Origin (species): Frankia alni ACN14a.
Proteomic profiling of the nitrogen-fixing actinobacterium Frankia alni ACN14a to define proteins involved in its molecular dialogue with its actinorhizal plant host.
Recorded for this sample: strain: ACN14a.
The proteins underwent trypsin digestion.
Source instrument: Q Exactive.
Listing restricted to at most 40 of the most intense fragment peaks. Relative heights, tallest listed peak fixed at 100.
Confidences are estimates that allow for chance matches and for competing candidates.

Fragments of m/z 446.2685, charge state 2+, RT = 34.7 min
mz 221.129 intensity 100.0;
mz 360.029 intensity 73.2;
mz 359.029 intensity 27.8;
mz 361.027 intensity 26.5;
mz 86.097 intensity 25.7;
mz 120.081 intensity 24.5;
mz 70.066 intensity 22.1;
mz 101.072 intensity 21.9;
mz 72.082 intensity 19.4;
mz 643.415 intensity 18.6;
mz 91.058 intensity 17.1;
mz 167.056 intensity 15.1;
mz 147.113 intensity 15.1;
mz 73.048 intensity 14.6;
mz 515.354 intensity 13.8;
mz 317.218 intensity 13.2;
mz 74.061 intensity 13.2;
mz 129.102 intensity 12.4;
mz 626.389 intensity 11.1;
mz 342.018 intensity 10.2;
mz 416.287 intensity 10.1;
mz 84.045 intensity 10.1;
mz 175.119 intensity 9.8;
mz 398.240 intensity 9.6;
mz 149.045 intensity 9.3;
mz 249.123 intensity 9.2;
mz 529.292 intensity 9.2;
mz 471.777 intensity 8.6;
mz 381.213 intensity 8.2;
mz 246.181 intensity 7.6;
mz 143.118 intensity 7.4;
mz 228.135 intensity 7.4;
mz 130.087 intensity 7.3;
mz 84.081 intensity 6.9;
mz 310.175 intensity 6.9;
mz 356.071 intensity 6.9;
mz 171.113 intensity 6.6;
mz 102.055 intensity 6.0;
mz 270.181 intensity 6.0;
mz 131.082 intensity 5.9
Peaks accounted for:
147.113,y1 +K
246.181,y2 +V
317.218,y3 +A
416.287,y4 +V
515.354,y5 +V
643.415,y6 +Q
249.123,b2 +TF
129.102,y1-H2O
130.087,y1-NH3
626.389,y6-NH3
74.061,a1
221.129,a2
143.118,int(VA-CO)
171.113,int(VA)
228.135,int(QV)
270.181,int(VVA)
398.240,int(QVVA)
72.082,imm(V)
84.045,imm(Q-NH3)
84.081,imm(K-NH3)
101.072,imm(Q)
120.081,imm(F)
Possible sequences: {"TFQVVAVK": "firm"}
Modifications: none
Molecular formula: C42H70N10O11
Error: -0.1 ppm
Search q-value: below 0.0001
Organism: Frankia alni
Observed mass: 890.522 Da